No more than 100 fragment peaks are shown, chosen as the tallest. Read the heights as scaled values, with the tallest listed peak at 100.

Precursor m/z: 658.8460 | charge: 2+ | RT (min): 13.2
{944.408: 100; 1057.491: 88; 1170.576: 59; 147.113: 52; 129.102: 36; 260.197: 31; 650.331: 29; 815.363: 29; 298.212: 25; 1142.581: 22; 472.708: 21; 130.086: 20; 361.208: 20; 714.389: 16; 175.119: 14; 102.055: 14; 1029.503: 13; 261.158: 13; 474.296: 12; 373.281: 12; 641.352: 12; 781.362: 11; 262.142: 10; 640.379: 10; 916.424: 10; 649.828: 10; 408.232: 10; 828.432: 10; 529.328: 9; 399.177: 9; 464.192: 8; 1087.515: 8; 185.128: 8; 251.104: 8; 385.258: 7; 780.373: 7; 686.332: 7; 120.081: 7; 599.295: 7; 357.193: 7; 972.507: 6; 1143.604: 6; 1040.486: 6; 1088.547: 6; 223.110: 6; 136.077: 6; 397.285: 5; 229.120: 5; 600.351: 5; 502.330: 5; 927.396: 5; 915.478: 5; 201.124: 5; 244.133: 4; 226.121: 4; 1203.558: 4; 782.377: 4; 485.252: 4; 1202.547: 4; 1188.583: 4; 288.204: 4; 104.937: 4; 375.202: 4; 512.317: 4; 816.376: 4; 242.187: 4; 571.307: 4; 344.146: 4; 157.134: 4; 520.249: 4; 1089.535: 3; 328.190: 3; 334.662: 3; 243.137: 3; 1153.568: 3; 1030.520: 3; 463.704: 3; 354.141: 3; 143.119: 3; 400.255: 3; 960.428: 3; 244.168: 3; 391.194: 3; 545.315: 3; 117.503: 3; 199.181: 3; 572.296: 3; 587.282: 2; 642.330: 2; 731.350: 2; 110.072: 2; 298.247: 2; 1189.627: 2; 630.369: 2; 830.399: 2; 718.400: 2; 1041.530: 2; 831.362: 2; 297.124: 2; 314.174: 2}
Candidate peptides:
#1 RAEQNSEELLK (near certain, 99%)
Elemental formula: C54H93N17O21
Precursor mass error: +3.2 ppm
Bond coverage: 9 of 10
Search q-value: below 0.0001
From protein: RND efflux system, outer membrane lipoprotein, NodT family (Celly_2347, F0RGW2)
Residues: 416-426
Taxon: Cellulophaga lytica
Order not shown by the fragments: R1-A2
Fragment annotation:
immonium E	102.06
y1-H2O	129.10
y1-NH3	130.09
y1	147.11
y2-H2O	242.19
EL internal	243.14
y2	260.20
b6-H2O^2+	334.66
b3	357.19
y3	373.28
b7-H2O^2+	399.18
b8-H2O^2+	463.70
b8-NH3^2+	464.19
b8^2+	472.71
b4	485.25
y4	502.33
b9-H2O^2+	520.25
b5	599.30
parent-NH3^2+	650.33
b6	686.33
y6	718.40
b7	815.36
b8	944.41
a9	1029.50
b9	1057.49
y9	1089.54
y10-H2O	1142.58
b10	1170.58
Likely co-fragmented peptide: LDDGSNGGAGSPLR [z=2] - y1 175.12, b2 229.12, y2 288.20, b3 344.15, y3 385.26, y6 600.35, y8 714.39, y9 828.43, y12 1087.52, y13 1202.55

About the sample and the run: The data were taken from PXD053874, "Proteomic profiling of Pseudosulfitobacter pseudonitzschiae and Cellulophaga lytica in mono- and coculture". Organisms in this study: Cellulophaga lytica and Pseudosulfitobacter pseudonitzschiae. Conditions of this sample: material: cells from agar colonies; medium: RMAR agar (1.2% agar). Proteolysis: trypsin. Spectra were recorded on Orbitrap Exploris 480 using HCD fragmentation.